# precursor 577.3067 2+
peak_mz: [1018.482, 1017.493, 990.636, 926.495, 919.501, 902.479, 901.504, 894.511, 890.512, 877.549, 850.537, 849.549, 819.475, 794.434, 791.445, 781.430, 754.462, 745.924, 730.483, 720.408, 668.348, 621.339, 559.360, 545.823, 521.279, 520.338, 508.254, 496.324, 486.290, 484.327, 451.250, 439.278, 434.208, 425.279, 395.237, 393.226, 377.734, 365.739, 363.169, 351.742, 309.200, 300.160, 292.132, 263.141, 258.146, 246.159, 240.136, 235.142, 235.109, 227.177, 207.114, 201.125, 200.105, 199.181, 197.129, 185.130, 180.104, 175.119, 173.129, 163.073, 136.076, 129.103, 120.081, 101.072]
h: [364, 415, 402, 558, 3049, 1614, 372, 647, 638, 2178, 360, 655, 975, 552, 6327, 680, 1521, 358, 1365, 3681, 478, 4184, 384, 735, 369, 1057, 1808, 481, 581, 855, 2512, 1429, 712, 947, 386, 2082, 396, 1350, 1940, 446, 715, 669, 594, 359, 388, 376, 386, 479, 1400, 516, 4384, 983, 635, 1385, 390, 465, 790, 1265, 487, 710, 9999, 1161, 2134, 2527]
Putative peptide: AYQAVLDFAR (secure)
Mods: none; Elemental formula: C53H80N14O15; Monoisotopic mass: 1152.5928 Da; Precursor error: +5.3 ppm; Neutral mass: 1152.599 Da; Order not fixed by the main ion series: A1-Y2
Marked peaks: imm(Q) = 101.072, imm(F) = 120.081, imm(Y) = 136.076, y1 = 175.119, int(QA) = 200.105, a2 = 207.114, b2 = 235.109, y2 = 246.159, int(YQ) = 292.132, b3 = 363.169, y3 = 393.226, b4 = 434.208, y8-H2O^2 = 451.250, y4 = 508.254, y5 = 621.339, y6 = 720.408, y7 = 791.445, y8-H2O = 901.504, y8-NH3 = 902.479, y8 = 919.501

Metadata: The material is from Desulfofundulus sp. TPOSR. Sample conditions: strain: TPOSR (DSM 110707); genome: GCF_011393055.1; material: cells; treatment: lactate (20 mM) as electron donor; time: mid-exponential phase. Proteolytic enzyme: trypsin. The mass spectrometer used was Orbitrap Exploris 480, with HCD as the fragmentation method.